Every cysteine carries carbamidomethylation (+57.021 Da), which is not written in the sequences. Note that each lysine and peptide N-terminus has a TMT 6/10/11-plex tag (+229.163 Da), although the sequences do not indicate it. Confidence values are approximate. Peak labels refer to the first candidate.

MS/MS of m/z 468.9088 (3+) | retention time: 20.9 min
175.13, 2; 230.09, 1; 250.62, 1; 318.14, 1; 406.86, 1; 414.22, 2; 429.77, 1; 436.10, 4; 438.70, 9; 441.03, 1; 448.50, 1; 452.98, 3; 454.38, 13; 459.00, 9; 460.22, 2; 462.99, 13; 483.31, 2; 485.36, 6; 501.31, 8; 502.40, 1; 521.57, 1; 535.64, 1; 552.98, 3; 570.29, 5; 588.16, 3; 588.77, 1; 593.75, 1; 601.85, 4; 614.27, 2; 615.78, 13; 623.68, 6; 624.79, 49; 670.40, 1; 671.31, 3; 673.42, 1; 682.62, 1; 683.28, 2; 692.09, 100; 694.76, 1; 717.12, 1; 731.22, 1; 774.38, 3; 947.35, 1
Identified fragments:
y1 175.13
y3 436.10
y7^2 452.98
y9^2 552.98
b3 501.31
b4 614.27
b5 671.31
b7^2 485.36
b9^2 615.78
b3-H2O 483.31
prec-H2O^3 462.99
b3+i 502.40
Hits: {"ALSIGFETCR and a sodium ion in place of a proton (+21.982 Da), position not fixed by the fragments": "low, 40%"}
Measured neutral mass: 1403.705 Da

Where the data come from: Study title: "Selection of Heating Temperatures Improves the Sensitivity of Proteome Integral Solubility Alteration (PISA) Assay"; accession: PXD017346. Sample organism: Homo sapiens. Lysates reduced (TCEP), alkylated (iodoacetamide), SP3 on-bead Lys-C/trypsin digestion, TMT labelling, pooling, high-pH reversed-phase fractionation into 24 fractions; LC-MS/MS with FAIMS on Orbitrap Fusion. Digest: trypsin. Fragmentation by CID; spectra measured on Orbitrap Fusion. Low-resolution MS/MS; allow 0.5 m/z on fragment masses.